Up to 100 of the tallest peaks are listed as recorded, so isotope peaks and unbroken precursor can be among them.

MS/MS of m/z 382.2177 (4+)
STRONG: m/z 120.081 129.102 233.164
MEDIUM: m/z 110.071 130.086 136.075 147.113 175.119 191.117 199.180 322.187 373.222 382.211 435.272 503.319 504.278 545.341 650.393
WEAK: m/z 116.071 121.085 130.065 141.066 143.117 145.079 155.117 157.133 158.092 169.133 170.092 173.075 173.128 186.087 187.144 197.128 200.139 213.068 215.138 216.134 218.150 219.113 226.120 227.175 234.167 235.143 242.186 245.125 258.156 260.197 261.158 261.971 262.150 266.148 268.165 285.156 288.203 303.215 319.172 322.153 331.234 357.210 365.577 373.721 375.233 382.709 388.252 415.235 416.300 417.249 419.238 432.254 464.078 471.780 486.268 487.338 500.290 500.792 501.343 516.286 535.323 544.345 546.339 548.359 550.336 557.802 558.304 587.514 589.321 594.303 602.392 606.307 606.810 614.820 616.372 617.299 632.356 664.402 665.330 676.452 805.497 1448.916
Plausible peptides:
* LIANDGHEFIIKR | 99%
Mods: none
Calculated mass: 1524.8413 Da
Error: +0.3 ppm
Cleavages seen: 10 of 12
Protein match: Elongin-C (TRIADDRAFT_37956, B3S185)
Order not fixed by the main ion series: F9-I10
Matched peaks: imm(H) = 110.071; imm(F) = 120.081; imm(F) 13C = 121.085; y1-NH3+ = 158.092; y1+ = 175.119; a2+ = 199.180; y3-NH3++ = 200.139; b2+ = 227.175; y2+ = 303.215; y3+ = 416.300; y7++ = 471.780; y8++ = 500.290; y8++ 13C = 500.792; y9++ = 557.802; y9++ 13C = 558.304; y10-NH3++ = 606.307; y10-NH3++ 13C = 606.810; y10++ = 614.820; y5+ = 676.452; y6+ = 805.497

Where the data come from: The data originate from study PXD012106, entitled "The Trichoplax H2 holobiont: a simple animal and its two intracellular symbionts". Species sampled: Trichoplax sp. H2. Experimental condition: material: whole animals. Proteins were proteolysed with trypsin. Recorded with HCD fragmentation (instrument: Q Exactive).